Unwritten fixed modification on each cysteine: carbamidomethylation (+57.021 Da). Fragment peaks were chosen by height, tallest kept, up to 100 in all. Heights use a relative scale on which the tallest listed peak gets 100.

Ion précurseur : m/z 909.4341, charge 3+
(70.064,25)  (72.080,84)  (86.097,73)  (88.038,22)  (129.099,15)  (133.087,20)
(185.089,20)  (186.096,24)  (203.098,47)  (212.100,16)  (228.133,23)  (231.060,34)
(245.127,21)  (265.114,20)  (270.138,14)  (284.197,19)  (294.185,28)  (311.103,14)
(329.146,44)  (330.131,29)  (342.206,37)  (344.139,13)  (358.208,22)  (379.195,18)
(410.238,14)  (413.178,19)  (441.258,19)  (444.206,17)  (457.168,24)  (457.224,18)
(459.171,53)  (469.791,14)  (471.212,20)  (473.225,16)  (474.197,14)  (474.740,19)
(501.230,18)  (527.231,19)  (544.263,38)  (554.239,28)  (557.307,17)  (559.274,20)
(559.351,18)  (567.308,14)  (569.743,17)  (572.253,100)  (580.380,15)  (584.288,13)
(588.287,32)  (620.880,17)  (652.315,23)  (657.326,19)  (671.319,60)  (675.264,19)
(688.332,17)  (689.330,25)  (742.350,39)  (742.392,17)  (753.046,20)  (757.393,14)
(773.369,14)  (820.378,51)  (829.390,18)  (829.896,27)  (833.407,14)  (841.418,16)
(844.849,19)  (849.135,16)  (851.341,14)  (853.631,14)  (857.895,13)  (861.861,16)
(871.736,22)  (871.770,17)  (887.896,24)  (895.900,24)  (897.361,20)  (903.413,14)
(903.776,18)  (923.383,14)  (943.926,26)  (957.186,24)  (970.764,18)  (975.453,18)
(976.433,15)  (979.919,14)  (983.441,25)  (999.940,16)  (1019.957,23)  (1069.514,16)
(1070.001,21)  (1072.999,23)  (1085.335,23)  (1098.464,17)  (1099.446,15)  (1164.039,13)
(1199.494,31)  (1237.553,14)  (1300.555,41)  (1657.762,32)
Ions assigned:
* 70.064 = Imm-P
* 72.080 = Imm-V
* 86.097 = Imm-L/I
* 284.197 = internal LVA
* 294.185 = y2
* 329.146 = b3
* 342.206 = internal VEL
* 474.197 = internal NDPF
* 554.239 = b5-NH3
* 588.287 = y4
* 671.319 = y5-H2O
* 689.330 = y5
* 820.378 = y6
* 829.390 = y13++
* 829.896 = y13++ iso1
* 903.413 = precursor-H2O+++
* 943.926 = y15++
* 983.441 = y7
* 1019.957 = y17-H2O++
* 1069.514 = b10
* 1070.001 = y18-NH3++
* 1098.464 = y8
* 1199.494 = y9
* 1300.555 = y10
* 1657.762 = y13
Interpretation: NDVELVAVNDPFITTDYMTYMFK
Match confidence: 99%
Monoisotopic mass: 2725.2655 Da; Error: +5.5 ppm; Share of listed intensity explained: 35%; Backbone bonds with an ion: 11 of 22; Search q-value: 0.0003; From protein: Glyceraldehyde-3-phosphate dehydrogenase (L484_006727, W9RTC6); Observed mass: 2725.280 Da; Residues whose order the peaks leave open: N1-V3, E4-V8, N9-D10, P11-I13, Y20-M21, F22-K23

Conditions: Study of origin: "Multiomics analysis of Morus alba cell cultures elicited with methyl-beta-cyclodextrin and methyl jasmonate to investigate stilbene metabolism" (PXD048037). Sample from Morus alba. The sample: material: suspension culture cells; extract: total protein, phenol extraction, tryptic digest. Proteins were proteolysed with trypsin. Spectra were recorded on 6550 iFunnel Q-TOF LC/MS using CID fragmentation.